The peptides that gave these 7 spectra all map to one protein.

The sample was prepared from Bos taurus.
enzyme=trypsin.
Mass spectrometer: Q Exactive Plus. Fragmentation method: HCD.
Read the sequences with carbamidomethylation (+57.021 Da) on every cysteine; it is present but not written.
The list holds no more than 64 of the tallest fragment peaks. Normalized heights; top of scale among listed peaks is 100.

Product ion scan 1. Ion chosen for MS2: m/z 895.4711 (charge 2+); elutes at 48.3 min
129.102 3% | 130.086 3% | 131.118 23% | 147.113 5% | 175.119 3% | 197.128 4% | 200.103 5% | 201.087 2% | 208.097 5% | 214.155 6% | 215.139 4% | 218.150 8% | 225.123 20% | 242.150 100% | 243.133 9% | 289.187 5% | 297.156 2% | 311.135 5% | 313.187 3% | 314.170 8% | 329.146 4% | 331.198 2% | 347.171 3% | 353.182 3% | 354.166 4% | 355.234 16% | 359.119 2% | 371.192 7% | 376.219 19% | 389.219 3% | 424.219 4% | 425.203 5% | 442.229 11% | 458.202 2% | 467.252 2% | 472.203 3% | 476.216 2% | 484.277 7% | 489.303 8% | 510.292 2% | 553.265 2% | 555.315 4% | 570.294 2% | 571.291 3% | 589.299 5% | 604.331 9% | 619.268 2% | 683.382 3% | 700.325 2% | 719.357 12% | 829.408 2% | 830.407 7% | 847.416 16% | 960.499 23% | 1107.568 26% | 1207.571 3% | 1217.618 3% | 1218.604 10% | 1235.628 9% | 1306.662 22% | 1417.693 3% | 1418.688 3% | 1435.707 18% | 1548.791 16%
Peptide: LQIEAQFLQDDISAAK
Reliability: very high
Next best: n/a
Interpreted peaks: 147.113 = y1, 218.150 = y2, 289.187 = y3, 376.219 = y4, 489.303 = y5, 604.331 = y6, 719.357 = y7, 847.416 = y8, 960.499 = y9, 1107.568 = y10, 1235.628 = y11, 1306.662 = y12, 1435.707 = y13, 1548.791 = y14, 242.150 = b2, 355.234 = b3, 484.277 = b4, 555.315 = b5, 129.102 = y1-H2O, 130.086 = y1-NH3, 829.408 = y8-H2O, 1217.618 = y11-H2O, 1218.604 = y11-NH3, 1417.693 = y13-H2O, 1418.688 = y13-NH3, 830.407 = y15-NH3²⁺, 225.123 = b2-NH3, 467.252 = b4-NH3, 214.155 = a2, 200.103 = AQ internal, 201.087 = EA internal, 215.139 = IE-CO internal, 243.133 = IE internal, 311.135 = EAQ-H2O internal, 314.170 = IEA internal, 329.146 = EAQ internal, 347.171 = AQF internal, 353.182 = QIE-H2O internal, 359.119 = QDD internal, 371.192 = QIE internal, 389.219 = QFL internal, 442.229 = QIEA internal, 472.203 = LQDD internal, 476.216 = EAQF internal

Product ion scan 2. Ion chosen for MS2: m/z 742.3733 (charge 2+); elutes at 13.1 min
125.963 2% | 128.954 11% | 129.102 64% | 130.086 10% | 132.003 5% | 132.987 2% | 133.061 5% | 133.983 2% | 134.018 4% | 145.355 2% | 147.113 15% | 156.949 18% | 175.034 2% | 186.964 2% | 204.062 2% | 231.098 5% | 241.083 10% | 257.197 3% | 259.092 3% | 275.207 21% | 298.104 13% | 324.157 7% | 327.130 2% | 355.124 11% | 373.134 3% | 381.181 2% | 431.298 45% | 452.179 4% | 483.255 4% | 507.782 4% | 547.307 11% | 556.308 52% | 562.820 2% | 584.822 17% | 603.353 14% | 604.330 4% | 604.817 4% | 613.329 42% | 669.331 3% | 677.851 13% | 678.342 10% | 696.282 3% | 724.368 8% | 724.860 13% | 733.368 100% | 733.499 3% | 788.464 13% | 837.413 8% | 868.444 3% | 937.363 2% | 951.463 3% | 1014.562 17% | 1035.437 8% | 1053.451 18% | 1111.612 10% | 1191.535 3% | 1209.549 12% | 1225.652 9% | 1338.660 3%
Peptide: EEGGPPEGKGDGVKK
Reliability: very high
Next best: n/a
Interpreted peaks: 147.113 = y1, 275.207 = y2, 431.298 = y4, 603.353 = y6, 788.464 = y8, 1014.562 = y10, 507.782 = y10²⁺, 1111.612 = y11, 556.308 = y11²⁺, 584.822 = y12²⁺, 1225.652 = y13, 613.329 = y13²⁺, 677.851 = y14²⁺, 259.092 = b2, 373.134 = b4, 696.282 = b7, 1053.451 = b11, 1209.549 = b13, 129.102 = y1-H2O, 130.086 = y1-NH3, 257.197 = y2-H2O, 547.307 = y11-H2O²⁺, 604.330 = y13-H2O²⁺, 604.817 = y13-NH3²⁺, 241.083 = b2-H2O, 298.104 = b3-H2O, 355.124 = b4-H2O, 452.179 = b5-H2O, 1035.437 = b11-H2O, 1191.535 = b13-H2O, 231.098 = a2, 733.368 = precursor-H2O²⁺, 324.157 = PPE internal

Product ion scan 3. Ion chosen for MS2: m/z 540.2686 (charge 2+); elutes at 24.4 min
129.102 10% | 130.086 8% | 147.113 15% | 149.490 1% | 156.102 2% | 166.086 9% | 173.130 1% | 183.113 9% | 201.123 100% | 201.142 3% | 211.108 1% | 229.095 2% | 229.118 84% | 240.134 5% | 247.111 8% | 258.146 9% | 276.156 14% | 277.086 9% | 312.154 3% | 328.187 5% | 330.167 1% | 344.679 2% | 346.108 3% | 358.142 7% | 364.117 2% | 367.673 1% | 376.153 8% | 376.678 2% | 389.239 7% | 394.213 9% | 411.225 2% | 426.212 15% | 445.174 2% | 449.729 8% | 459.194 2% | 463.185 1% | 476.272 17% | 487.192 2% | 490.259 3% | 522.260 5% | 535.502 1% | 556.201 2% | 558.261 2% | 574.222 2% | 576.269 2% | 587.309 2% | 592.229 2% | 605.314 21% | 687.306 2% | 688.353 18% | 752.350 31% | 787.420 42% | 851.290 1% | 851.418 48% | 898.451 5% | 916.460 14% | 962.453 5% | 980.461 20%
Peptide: VEVM(+15.99)ESIEK
Reliability: very high
Next best: n/a
Interpreted peaks: 147.113 = y1, 276.156 = y2, 389.239 = y3, 476.272 = y4, 605.314 = y5, 752.350 = y6, 376.678 = y6²⁺, 851.418 = y7, 426.212 = y7²⁺, 980.461 = y8, 229.118 = b2, 328.187 = b3, 129.102 = y1-H2O, 130.086 = y1-NH3, 258.146 = y2-H2O, 587.309 = y5-H2O, 688.353 = y6-CH4SO, 344.679 = y6-CH4SO²⁺, 367.673 = y6-H2O²⁺, 787.420 = y7-CH4SO, 394.213 = y7-CH4SO²⁺, 916.460 = y8-CH4SO, 962.453 = y8-H2O, 211.108 = b2-H2O, 411.225 = b4-CH4SO, 201.123 = a2, 247.111 = VM(+15.99) internal, 277.086 = M(+15.99)E internal, 312.154 = ESI-H2O internal, 330.167 = ESI internal, 346.108 = M(+15.99)ES-H2O internal, 358.142 = EVM(+15.99)-H2O internal, 364.117 = M(+15.99)ES internal, 376.153 = EVM(+15.99) internal, 463.185 = VM(+15.99)ES internal

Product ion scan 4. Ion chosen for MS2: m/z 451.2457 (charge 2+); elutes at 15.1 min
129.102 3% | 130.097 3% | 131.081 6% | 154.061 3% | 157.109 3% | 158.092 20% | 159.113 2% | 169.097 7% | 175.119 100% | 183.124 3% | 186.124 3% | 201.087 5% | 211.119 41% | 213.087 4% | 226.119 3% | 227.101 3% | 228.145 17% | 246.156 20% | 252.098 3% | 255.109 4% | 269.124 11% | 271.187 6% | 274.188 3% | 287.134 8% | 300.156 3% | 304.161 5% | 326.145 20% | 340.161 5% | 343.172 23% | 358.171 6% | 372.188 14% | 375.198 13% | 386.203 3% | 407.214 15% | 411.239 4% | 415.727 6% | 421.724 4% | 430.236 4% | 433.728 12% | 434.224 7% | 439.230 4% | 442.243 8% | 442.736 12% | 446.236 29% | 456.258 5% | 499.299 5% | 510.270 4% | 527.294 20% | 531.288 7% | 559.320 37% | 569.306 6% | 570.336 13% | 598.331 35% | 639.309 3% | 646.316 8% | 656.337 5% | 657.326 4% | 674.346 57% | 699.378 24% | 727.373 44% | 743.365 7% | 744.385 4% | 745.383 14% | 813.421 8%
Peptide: ARDLAAER
Reliability: very high
Next best: n/a
Interpreted peaks: 175.119 = y1, 304.161 = y2, 375.198 = y3, 446.236 = y4, 559.320 = y5, 674.346 = y6, 415.727 = y7²⁺, 228.145 = b2, 343.172 = b3, 456.258 = b4, 527.294 = b5, 598.331 = b6, 727.373 = b7, 157.109 = y1-H2O, 158.092 = y1-NH3, 287.134 = y2-NH3, 358.171 = y3-NH3, 656.337 = y6-H2O, 657.326 = y6-NH3, 813.421 = y7-NH3, 407.214 = y7-NH3²⁺, 211.119 = b2-NH3, 326.145 = b3-NH3, 439.230 = b4-NH3, 510.270 = b5-NH3, 499.299 = a5, 570.336 = a6, 699.378 = a7, 442.243 = precursor-H2O²⁺, 442.736 = precursor-NH3²⁺, 201.087 = AE internal, 300.156 = DLA internal

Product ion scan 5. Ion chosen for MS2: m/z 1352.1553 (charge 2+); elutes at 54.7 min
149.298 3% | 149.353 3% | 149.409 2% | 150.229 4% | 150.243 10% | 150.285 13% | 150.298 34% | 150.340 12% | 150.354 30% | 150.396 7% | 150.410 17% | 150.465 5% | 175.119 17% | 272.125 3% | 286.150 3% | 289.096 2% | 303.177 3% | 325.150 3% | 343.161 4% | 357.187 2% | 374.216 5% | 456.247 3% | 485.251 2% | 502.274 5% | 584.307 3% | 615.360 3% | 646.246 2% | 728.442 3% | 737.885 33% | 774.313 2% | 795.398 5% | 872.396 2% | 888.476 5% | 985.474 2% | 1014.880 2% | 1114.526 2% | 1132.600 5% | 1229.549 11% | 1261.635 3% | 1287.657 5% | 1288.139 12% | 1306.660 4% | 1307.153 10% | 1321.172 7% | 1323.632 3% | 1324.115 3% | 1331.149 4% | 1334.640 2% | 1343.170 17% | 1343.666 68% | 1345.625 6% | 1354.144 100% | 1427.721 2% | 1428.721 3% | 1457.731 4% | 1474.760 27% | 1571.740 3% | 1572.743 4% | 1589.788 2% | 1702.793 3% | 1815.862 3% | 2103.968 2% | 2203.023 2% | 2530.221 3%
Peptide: EAAALQCQLEDGREMICLLQAQR
Reliability: very high
Next best: n/a
Interpreted peaks: 175.119 = y1, 303.177 = y2, 374.216 = y3, 502.274 = y4, 615.360 = y5, 728.442 = y6, 888.476 = y7, 1132.600 = y9, 1261.635 = y10, 1474.760 = y12, 737.885 = y12²⁺, 1589.788 = y13, 795.398 = y13²⁺, 272.125 = b3, 343.161 = b4, 456.247 = b5, 584.307 = b6, 872.396 = b8, 985.474 = b9, 1114.526 = b10, 1229.549 = b11, 1815.862 = b16, 286.150 = y2-NH3, 357.187 = y3-NH3, 485.251 = y4-NH3, 1457.731 = y12-NH3, 1572.743 = y13-NH3, 325.150 = b4-H2O, 1343.170 = precursor-H2O²⁺, 289.096 = QC internal

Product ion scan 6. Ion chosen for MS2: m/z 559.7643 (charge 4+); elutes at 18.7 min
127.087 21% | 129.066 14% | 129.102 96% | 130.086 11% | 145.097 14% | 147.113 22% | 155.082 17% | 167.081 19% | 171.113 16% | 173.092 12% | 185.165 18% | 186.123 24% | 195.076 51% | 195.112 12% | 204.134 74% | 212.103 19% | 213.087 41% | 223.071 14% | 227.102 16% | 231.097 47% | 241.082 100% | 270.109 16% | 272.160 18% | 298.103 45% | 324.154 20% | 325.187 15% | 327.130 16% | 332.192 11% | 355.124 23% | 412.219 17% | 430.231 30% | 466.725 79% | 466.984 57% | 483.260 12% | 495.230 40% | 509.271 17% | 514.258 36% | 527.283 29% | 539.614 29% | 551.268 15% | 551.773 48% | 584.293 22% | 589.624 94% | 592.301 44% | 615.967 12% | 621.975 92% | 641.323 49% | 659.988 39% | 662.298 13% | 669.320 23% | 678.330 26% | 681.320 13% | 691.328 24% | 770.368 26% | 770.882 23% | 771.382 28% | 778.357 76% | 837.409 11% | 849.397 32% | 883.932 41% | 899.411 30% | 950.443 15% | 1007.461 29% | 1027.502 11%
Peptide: EEGGPPEGKGDGVKEEGGPPEGK
Reliability: very high
Next best: n/a
Interpreted peaks: 147.113 = y1, 204.134 = y2, 430.231 = y4, 527.283 = y5, 641.323 = y7, 770.368 = y8, 899.411 = y9, 1027.502 = y10, 514.258 = y10²⁺, 592.301 = y12²⁺, 678.330 = y14²⁺, 770.882 = y16²⁺, 883.932 = y18²⁺, 589.624 = y18³⁺, 621.975 = y19³⁺, 659.988 = y21³⁺, 669.320 = b14²⁺, 129.102 = y1-H2O, 130.086 = y1-NH3, 186.123 = y2-H2O, 412.219 = y4-H2O, 509.271 = y5-H2O, 241.082 = b2-H2O, 298.103 = b3-H2O, 355.124 = b4-H2O, 231.097 = a2, 127.087 = GP-CO internal, 155.082 = GP internal, 195.112 = PP internal, 212.103 = GGP internal, 227.102 = PE internal, 324.154 = PPE internal, 771.382 = y16²⁺+i

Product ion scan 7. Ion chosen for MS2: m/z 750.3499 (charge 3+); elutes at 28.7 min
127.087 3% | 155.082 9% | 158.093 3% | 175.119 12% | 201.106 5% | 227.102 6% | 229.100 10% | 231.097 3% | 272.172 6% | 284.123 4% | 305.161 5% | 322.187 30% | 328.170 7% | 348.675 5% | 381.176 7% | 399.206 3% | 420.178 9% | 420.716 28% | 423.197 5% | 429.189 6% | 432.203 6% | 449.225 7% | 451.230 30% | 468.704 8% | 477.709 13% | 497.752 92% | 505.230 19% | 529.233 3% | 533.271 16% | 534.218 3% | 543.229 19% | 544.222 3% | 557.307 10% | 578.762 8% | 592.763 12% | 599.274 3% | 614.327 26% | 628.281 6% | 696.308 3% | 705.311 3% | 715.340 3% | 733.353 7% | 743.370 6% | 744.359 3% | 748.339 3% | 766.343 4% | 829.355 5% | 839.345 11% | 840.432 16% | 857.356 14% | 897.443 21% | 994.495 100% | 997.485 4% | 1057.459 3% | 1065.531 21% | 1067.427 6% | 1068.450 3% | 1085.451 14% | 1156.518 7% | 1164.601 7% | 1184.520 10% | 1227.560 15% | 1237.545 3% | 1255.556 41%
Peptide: EEGARGPCPMVAPGPEGPSTPR
Reliability: high
Next best: n/a
Interpreted peaks: 175.119 = y1, 272.172 = y2, 557.307 = y5, 614.327 = y6, 743.370 = y7, 420.716 = y8²⁺, 897.443 = y9, 449.225 = y9²⁺, 994.495 = y10, 497.752 = y10²⁺, 1065.531 = y11, 533.271 = y11²⁺, 1164.601 = y12, 857.356 = b8, 477.709 = b9²⁺, 1085.451 = b10, 543.229 = b10²⁺, 1184.520 = b11, 592.763 = b11²⁺, 1255.556 = b12, 628.281 = b12²⁺, 158.093 = y1-NH3, 839.345 = b8-H2O, 420.178 = b8-H2O²⁺, 468.704 = b9-H2O²⁺, 1237.545 = b12-H2O, 696.308 = b14-H2O²⁺, 231.097 = a2, 1057.459 = a10, 1156.518 = a11, 1227.560 = a12, 127.087 = GP-CO internal, 155.082 = GP internal, 201.106 = PM-CO internal, 227.102 = PE internal, 229.100 = PM internal, 284.123 = GPE internal, 328.170 = PMV internal, 381.176 = PGPE internal, 399.206 = PMVA internal

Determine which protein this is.
Filensin (BFSP1, Q06002).

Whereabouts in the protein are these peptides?
ARDLAAER (98-105), LQIEAQFLQDDISAAK (157-172), EAAALQCQLEDGREMICLLQAQR (216-238), EEGGPPEGKGDGVKEEGGPPEGK (557-579), EEGGPPEGKGDGVKK (585-599), EEGARGPCPMVAPGPEGPSTPR (655-676), VEVMESIEK (711-719).

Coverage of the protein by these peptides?
Coverage: 116 of 757 residues, 15%.